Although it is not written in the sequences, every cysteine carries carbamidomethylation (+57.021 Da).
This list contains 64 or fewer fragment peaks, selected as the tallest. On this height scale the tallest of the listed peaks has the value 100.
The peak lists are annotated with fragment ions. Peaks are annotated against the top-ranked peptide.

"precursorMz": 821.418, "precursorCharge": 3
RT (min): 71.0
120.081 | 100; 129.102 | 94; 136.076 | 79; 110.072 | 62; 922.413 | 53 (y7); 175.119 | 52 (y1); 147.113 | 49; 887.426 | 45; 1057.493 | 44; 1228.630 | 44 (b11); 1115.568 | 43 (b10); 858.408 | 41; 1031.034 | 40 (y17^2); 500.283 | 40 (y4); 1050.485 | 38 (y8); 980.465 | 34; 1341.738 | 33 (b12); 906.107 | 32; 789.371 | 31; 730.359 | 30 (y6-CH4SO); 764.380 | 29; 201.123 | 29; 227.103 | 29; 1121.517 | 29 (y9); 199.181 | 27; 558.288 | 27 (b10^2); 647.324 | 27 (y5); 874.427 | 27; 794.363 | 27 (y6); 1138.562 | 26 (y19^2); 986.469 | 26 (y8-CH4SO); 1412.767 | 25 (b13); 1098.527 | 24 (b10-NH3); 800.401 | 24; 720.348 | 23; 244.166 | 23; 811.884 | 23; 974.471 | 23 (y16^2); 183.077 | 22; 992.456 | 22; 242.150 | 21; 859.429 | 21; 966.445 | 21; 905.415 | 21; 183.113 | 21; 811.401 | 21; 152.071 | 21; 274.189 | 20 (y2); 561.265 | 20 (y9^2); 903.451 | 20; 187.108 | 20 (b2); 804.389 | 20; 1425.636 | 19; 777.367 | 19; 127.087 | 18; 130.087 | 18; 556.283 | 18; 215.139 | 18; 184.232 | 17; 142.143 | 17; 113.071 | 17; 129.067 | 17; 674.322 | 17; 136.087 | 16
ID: VSNTLESRLDLIAQQM[Oxidation]M[Oxidation]PEVR
Estimated probability: 99%
Chemical formula: C102H176N30O36S2
Calculated monoisotopic mass: 2461.2305 Da
Explained intensity: 34%
Backbone bonds with an ion: 13 of 20
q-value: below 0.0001
Order not shown by the fragments: V1-S2, N3-T4, E6-D10, P18-E19

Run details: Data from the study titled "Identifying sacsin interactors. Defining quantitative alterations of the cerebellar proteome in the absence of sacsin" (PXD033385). Species listed for the study: Homo sapiens and Mus musculus. The sample: strain: C57BL/6; material: cerebellum; genotype: Sacs knockout; extract: whole tissue lysate (8 M urea); method: Orbitrap Exploris 480. Proteins were proteolysed with trypsin. The fragments were produced by HCD.